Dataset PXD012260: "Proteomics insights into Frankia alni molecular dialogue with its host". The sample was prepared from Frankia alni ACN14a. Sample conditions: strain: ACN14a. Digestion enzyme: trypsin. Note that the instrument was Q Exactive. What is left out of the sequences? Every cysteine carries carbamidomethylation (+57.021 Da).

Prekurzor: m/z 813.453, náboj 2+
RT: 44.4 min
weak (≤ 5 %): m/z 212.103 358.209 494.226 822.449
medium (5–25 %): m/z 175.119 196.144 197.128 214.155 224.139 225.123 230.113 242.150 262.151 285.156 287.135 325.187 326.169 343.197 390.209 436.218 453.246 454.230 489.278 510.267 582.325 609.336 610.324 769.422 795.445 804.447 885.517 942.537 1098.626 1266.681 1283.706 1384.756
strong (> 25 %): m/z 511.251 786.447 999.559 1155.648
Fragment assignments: {"175.119": "y1 +R", "262.151": "y2 +S", "390.209": "y3 +Q", "489.278": "y4 +V", "786.447": "y7 +PSL", "885.517": "y8 +V", "942.537": "y9 +G", "999.559": "y10 +G", "1098.626": "y11 +V", "1155.648": "y12 +G", "1283.706": "y13 +Q", "1384.756": "y14 +T", "242.150": "b2 +QL", "343.197": "b3 +T", "769.422": "y7-NH3", "1266.681": "y13-NH3", "224.139": "b2-H2O", "225.123": "b2-NH3", "325.187": "b3-H2O", "326.169": "b3-NH3", "453.246": "b4-H2O", "454.230": "b4-NH3", "510.267": "b5-H2O", "511.251": "b5-NH3", "609.336": "b6-H2O", "610.324": "b6-NH3", "822.449": "b9-H2O", "214.155": "a2", "804.447": "prec-H2O++", "197.128": "internal VP", "212.103": "internal TQ-H2O", "230.113": "internal TQ", "285.156": "internal QGV", "287.135": "internal TQG"}
Candidate: QLTQGVGGVPSLVQSR
Match confidence: confident
Molecular formula: C69H120N22O23
Calculated mass: 1624.8897 Da
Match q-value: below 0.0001
Protein: PLL-like beta propeller domain-containing protein (FRAAL2217, Q0RNM0)
Protein's organism: Frankia alni
Measured neutral mass: 1624.891 Da
Order not fixed by the main ion series: Q1-L2, P10-L12